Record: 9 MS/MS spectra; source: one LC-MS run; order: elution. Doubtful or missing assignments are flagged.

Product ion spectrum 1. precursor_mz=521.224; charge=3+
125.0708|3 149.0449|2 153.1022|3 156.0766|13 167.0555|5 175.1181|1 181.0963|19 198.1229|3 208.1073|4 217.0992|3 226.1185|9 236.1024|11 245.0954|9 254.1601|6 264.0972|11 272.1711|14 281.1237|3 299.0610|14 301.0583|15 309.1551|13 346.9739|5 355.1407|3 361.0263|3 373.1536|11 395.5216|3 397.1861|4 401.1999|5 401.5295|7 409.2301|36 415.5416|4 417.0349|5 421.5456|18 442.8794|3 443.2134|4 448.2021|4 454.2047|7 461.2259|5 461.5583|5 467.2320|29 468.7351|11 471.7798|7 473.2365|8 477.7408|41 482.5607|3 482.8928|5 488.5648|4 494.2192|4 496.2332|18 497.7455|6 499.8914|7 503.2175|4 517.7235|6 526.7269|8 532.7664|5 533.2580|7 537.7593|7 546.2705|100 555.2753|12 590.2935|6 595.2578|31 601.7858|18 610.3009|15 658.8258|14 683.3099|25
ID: M[Oxidation]PQPSSGRES[Phospho]PRH (0.95)
Matched intensity: 42% | Species: Homo sapiens | Neutral mass: 1560.650 Da | Order taken from the database: M1-P2, P4-S5, S6-S10, P11-R12
Fragment assignments: 156.08 y1, 181.10 b2-CH4SO, 217.10 a2, 245.10 b2, 309.16 b3-CH4SO, 355.14 b3-H2O, 373.15 b3, 409.23 y3, 488.56 prec-H3PO4 3+, 497.75 y9-H3PO4 2+, 499.89 prec-CH4SO 3+, 503.22 y8 2+, 546.27 y10-H3PO4 2+, 595.26 y10 2+, 610.30 y11-H3PO4 2+, 658.83 y12-H3PO4 2+

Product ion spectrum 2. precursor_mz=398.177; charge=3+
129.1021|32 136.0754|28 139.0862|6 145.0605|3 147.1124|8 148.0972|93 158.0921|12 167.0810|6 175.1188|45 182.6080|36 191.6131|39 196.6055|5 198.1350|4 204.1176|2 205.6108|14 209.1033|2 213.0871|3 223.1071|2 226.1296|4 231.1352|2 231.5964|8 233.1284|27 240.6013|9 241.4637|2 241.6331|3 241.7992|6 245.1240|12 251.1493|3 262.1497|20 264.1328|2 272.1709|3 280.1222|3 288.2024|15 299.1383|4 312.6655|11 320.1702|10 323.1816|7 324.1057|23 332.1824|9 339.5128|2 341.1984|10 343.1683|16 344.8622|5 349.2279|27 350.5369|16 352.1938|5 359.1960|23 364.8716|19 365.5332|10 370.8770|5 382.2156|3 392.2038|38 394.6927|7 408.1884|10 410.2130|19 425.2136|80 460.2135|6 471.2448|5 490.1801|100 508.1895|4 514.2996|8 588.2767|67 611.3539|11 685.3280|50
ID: RS[Phospho]PSPYYSR (0.98)
Matched intensity: 48% | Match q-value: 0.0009 | Neutral mass: 1191.509 Da | Order taken from the database: R1-S2, P3-S4
Fragment assignments: 136.08 Y immonium, 158.09 y1-NH3, 175.12 y1, 205.61 b4-H3PO4 2+, 226.13 b2-H3PO4, 245.12 y2-NH3, 262.15 y2, 323.18 b3-H3PO4, 324.11 b2, 343.17 y5 2+, 408.19 y3-NH3, 410.21 b4-H3PO4, 425.21 y3, 490.18 b4-H2O, 508.19 b4, 588.28 y4, 685.33 y5

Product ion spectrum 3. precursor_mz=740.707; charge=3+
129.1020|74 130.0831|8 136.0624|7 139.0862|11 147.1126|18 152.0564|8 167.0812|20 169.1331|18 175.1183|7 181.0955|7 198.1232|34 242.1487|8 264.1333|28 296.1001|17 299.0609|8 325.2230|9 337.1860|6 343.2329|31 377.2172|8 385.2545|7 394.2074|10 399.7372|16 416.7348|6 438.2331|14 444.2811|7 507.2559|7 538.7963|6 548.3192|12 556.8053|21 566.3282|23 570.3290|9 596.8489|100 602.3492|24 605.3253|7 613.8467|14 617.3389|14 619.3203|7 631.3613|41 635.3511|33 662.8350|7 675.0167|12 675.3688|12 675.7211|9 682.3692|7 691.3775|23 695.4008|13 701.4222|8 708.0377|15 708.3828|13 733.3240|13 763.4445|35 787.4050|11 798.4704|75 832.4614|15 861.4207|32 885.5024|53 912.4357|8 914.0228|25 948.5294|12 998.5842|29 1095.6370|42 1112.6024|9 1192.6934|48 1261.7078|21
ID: KS[Phospho]PSGPVKS[Phospho]PPLSPVGTTPVK (0.99)
Matched intensity: 69% | Species: Homo sapiens | Neutral mass: 2219.099 Da | Order taken from the database: K1-S2, P3-V7, G16-T17, P19-V20
Fragment assignments: 129.10 y1-H2O, 147.11 y1, 198.12 b2-H3PO4, 296.10 b2, 325.22 y3-H2O, 343.23 y3, 399.74 y8 2+, 438.23 PSGPV internal, 444.28 y4, 548.32 y11 2+, 566.33 PSGPVK internal, 596.85 y12 2+, 602.35 y6, 619.32 b12-H3PO4 2+, 631.36 y13-H3PO4 2+, 635.35 b7-H3PO4, 662.84 b13-H3PO4 2+, 695.40 y14-H3PO4 2+, 701.42 y7, 733.32 b7, 763.44 b8-H3PO4, 798.47 y8, 861.42 b8, 885.50 y9, 914.02 y19-H3PO4 2+, 998.58 y10, 1095.64 y11, 1192.69 y12, 1261.71 y13-H3PO4

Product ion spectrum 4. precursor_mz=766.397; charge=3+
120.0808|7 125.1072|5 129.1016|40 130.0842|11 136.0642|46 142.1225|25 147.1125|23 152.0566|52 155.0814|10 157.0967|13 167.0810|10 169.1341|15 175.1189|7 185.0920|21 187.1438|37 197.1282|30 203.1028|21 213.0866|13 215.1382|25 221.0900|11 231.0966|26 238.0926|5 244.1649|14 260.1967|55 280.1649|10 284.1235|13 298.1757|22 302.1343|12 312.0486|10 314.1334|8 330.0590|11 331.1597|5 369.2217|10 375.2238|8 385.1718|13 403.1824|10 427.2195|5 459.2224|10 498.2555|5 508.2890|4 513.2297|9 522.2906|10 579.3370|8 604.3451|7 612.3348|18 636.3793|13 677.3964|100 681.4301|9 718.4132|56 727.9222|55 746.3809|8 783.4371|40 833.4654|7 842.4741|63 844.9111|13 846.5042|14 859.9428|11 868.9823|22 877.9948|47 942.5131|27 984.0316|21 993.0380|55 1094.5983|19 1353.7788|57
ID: LTTEATQTPVS[Phospho]NKKPVFDLK (0.99)
Matched intensity: 65% | Species: Homo sapiens | Neutral mass: 2296.169 Da | Order taken from the database: L1-T2, T3-K13, P15-V16
Fragment assignments: 120.08 F immonium, 129.10 y1-H2O, 130.08 y1-NH3, 147.11 y1, 185.09 TT-H2O internal, 187.14 a2, 197.13 b2-H2O, 203.10 TT internal, 213.09 TE-H2O internal, 215.14 b2, 231.10 TE internal, 260.20 y2, 284.12 TEA-H2O internal, 298.18 b3-H2O, 302.13 TEA internal, 331.16 TQT internal, 375.22 y3, 403.18 TTEA internal, 427.22 b4-H2O, 459.22 PVFD internal, 498.26 b5-H2O, 522.29 y4, 579.34 y10-H3PO4 2+, 677.40 y12-H3PO4 2+, 718.41 y6, 727.92 y13-H3PO4 2+, 842.47 y15-H3PO4 2+, 846.50 y7, 877.99 y16-H3PO4 2+, 942.51 y17-H3PO4 2+, 993.04 y18-H3PO4 2+, 1353.78 y12-H3PO4

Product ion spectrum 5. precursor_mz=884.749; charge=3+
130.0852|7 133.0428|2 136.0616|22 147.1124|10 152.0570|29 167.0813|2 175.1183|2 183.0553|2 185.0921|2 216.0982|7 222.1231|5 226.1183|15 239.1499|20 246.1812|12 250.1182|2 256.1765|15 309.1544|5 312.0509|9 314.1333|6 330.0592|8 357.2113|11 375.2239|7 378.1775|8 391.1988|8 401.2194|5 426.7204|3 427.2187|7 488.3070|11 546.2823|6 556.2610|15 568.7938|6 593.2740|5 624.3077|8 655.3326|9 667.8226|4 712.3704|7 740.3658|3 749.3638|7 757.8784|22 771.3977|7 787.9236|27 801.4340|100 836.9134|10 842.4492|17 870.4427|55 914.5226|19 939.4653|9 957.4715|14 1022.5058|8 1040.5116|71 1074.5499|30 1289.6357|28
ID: VRPSTGNSAST[Phospho]PQSQC[Carbamidomethyl]LPSEIEVK (0.85) or VRPSTGNS[Phospho]ASTPQSQC[Carbamidomethyl]LPSEIEVK (0.05)
Localization is not certain.
Matched intensity: 76% | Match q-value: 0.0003 | Species: Homo sapiens | Neutral mass: 2651.225 Da | Order taken from the database: V1-R2, P3-N7, S8-A9, P12-Q13, S14-Q15, P18-E20
Fragment assignments for the first candidate: 130.09 y1-NH3, 133.04 C(cam) immonium, 147.11 y1, 167.08 PS-H2O internal, 185.09 PS internal, 216.10 QS internal, 226.12 PQ internal, 239.15 b2-NH3, 246.18 y2, 256.18 b2, 314.13 PSE internal, 357.21 y3-H2O, 375.22 y3, 391.20 b8-H2O 2+, 401.22 y7 2+, 426.72 b9-H2O 2+, 427.22 LPSE internal, 488.31 y4, 556.26 PSEIE internal, 655.33 PSEIEV internal, 712.37 b7, 749.36 y13-NH3 2+, 757.88 y13 2+, 801.43 y7, 842.45 a9, 870.44 b9, 914.52 y8, 939.47 b10-H2O, 957.47 b10, 1040.51 b11-H3PO4, 1074.55 y9, 1289.64 y11

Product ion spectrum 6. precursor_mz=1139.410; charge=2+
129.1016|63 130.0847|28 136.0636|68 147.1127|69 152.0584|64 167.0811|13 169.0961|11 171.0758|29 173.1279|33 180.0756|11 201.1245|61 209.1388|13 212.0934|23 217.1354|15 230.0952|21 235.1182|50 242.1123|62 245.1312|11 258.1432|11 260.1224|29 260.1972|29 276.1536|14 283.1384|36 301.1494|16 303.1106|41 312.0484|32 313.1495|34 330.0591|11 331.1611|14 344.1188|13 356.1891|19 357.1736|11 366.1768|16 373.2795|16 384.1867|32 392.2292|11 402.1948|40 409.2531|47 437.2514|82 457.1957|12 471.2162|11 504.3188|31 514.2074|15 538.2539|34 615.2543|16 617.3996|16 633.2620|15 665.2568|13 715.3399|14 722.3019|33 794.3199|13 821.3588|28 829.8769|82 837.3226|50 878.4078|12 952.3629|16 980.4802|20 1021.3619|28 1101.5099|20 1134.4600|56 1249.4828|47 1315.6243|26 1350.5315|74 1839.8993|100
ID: TSAAAC[Carbamidomethyl]AVT[Phospho]DLSDDS[Phospho]DFDEK (0.75) or TSAAAC[Carbamidomethyl]AVTDLS[Phospho]DDS[Phospho]DFDEK (0.20)
Localization is not certain.
Species: Homo sapiens | Neutral mass: 2276.805 Da
Fragment assignments for the first candidate: 129.10 y1-H2O, 130.08 y1-NH3, 147.11 y1, 171.08 b2-H2O, 242.11 b3-H2O, 258.14 y2-H2O, 260.12 b3, 276.15 y2, 301.15 SAAA internal, 303.11 AAC[Carbamidomethyl] internal, 313.15 b4-H2O, 331.16 b4, 384.19 b5-H2O, 402.19 b5, 538.25 y4, 615.25 b7-H2O, 633.26 b7, 722.30 y6-H3PO4, 837.32 y7-H3PO4

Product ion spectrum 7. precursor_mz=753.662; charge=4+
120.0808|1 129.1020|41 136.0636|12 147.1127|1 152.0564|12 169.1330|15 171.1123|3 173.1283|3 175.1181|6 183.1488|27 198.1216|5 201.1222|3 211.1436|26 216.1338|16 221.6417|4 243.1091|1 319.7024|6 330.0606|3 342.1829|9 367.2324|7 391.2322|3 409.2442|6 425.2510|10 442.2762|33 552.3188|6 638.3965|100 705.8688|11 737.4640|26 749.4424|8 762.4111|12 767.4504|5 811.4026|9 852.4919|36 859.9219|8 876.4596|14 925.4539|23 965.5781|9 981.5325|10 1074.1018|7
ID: SKPIPIMPAS[Phospho]PQKGHAVNLLDVPVPVAR (0.90)
Matched intensity: 66% | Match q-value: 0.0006 | Species: Homo sapiens | Neutral mass: 3010.619 Da | Order taken from the database: S1-K2, P3-M7, P8-L19, P23-V24, P25-A27
Fragment assignments: 171.11 AV internal, 175.12 y1, 183.15 PI-CO internal, 198.12 b2-H2O, 211.14 PI internal, 216.13 b2, 221.64 y4 2+, 319.70 y6 2+, 342.18 PIM internal, 367.23 VPVA internal, 409.24 b4-NH3, 425.25 y4-NH3, 442.28 y4, 552.32 PIPIM internal, 638.40 y6, 737.46 y7, 749.44 b7-H2O, 767.45 b7, 852.49 y8, 965.58 y9, 1074.10 y21-H3PO4 2+

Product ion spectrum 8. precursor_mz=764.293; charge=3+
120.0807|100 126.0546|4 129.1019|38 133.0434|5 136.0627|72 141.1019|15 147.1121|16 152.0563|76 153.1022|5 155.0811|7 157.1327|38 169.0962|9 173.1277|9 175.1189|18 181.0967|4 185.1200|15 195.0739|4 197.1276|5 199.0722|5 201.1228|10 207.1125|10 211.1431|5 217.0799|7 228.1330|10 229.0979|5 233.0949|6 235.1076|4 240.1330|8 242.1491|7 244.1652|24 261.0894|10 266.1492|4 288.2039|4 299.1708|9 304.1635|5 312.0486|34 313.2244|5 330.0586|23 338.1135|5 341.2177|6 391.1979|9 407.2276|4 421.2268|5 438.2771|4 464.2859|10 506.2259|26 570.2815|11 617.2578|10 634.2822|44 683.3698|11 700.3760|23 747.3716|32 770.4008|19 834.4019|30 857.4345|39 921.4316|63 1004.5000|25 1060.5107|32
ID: S[Phospho]VAS[Phospho]NQSEMEFSSLQDM[Oxidation]PK (0.50) or S[Phospho]VASNQS[Phospho]EMEFSSLQDM[Oxidation]PK (0.45)
Localization is not certain.
Species: Homo sapiens | Neutral mass: 2289.857 Da
Fragment assignments for the first candidate: 120.08 F immonium, 129.10 y1-H2O, 147.11 y1, 169.10 b2-H3PO4, 240.13 b3-H3PO4, 244.17 y2, 338.11 b3, 391.20 y3, 506.23 y4, 617.26 y5-NH3, 634.28 y5, 683.37 y6-CH4SO, 747.37 y6, 770.40 y7-CH4SO, 834.40 y7, 857.43 y8-CH4SO, 921.43 y8, 1004.50 y9-CH4SO

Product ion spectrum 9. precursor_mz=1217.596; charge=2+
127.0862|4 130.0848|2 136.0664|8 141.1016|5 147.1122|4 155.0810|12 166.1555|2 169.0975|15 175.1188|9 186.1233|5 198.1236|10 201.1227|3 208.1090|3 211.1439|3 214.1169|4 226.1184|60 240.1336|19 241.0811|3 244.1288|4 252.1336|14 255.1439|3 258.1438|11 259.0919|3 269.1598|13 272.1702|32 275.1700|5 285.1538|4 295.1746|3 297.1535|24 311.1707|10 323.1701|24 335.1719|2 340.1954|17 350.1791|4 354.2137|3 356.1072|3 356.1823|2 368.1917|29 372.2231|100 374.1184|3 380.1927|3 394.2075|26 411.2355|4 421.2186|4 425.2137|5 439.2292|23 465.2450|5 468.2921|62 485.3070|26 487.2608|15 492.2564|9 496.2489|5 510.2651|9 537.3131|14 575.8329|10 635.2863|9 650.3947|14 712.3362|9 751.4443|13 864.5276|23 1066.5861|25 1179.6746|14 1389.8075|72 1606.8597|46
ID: GPAAAAAGYGC[Carbamidomethyl]PLLSDLTLS[Phospho]PVPR (0.99)
Matched intensity: 68% | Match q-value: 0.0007 | Species: Homo sapiens | Neutral mass: 2433.177 Da | Order taken from the database: G1-P2, G8-L19, P21-V22
Fragment assignments: 127.09 a2, 141.10 PA-CO internal, 155.08 b2, 169.10 PA internal, 175.12 y1, 198.12 a3, 201.12 LS internal, 208.11 b3-H2O, 211.14 PL internal, 214.12 AAA internal, 226.12 b3, 240.13 PAA internal, 255.14 y2-NH3, 269.16 a4, 272.17 y2, 285.15 AAAA internal, 297.15 b4, 311.17 PAAA internal, 340.20 a5, 350.18 b5-H2O, 354.21 y3-NH3, 368.19 b5, 411.24 a6, 421.22 b6-H2O, 439.23 b6, 468.29 y4, 492.26 b7-H2O, 510.27 b7, 537.31 y5-H3PO4, 635.29 y5, 650.39 y6-H3PO4, 712.34 b9-H2O, 751.44 y7-H3PO4, 864.53 y8-H3PO4, 1066.59 y10-H3PO4, 1179.67 y11-H3PO4, 1389.81 y13-H3PO4, 1606.86 y15-H3PO4

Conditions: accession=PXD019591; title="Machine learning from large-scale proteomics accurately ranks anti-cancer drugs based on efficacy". Source species: Homo sapiens. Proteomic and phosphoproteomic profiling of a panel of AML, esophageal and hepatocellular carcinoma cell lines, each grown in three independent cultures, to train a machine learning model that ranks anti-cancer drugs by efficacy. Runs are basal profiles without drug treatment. Sample conditions: material: cancer cell line. Proteins were cut into peptides with trypsin. Instrument = Q Exactive Plus.